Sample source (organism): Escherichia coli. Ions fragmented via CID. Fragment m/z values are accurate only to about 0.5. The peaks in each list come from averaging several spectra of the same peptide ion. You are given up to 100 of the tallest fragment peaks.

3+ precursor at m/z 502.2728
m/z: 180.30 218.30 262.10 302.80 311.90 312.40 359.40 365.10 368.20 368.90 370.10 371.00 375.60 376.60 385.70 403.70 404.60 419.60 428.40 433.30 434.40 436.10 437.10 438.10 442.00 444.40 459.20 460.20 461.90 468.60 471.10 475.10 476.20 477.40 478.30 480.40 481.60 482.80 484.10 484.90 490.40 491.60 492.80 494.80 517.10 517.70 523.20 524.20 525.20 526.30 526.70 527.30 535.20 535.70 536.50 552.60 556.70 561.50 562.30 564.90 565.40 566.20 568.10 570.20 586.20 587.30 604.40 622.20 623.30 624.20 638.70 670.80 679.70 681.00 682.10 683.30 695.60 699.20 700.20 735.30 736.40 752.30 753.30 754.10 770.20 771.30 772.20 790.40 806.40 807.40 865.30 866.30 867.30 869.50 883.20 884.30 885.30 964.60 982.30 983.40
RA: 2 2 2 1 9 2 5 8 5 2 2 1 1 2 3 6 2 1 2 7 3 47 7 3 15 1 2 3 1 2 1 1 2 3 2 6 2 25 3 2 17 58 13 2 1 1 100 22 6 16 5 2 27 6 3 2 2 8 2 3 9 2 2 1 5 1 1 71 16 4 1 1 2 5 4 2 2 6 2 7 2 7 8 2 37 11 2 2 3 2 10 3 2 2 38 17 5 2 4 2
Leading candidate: AGTENLLALVSAM[+15.9949]AK
Confidence: very strong
PTMs: oxidation on M13
Molecular formula: C64H113N17O22S
Calculated monoisotopic mass: 1503.7967 Da
Intensity explained: 68%
Backbone bonds with an ion: 7 of 14
Protein's organism: Escherichia coli
Residues the ladder does not order: A1-L6, M13-K15
Fragment assignments: y3 at 365.10 | y4 at 436.10 | y5 at 523.20 | y6 at 622.20 | y6++ at 311.90 | y7 at 735.30 | y7++ at 368.20 | y8 at 806.40 | y8++ at 403.70 | y9++ at 460.20 | b6 at 586.20 | b7 at 699.20 | b8 at 770.20 | b8++ at 385.70 | b9++ at 442.00 | b10++ at 491.60 | b11++ at 535.20 | b8-H2O at 752.30 | b8-NH3 at 753.30 | b9-H2O at 865.30 | b10-H2O++ at 482.80 | b11-H2O++ at 526.30 | y4 13C at 437.10 | y5 13C at 524.20 | b6 13C at 587.30 | y6 13C at 623.30 | b7 13C at 700.20 | y7 13C at 736.40 | b8 13C at 771.30 | y8 13C at 807.40 | b9-H2O 13C at 866.30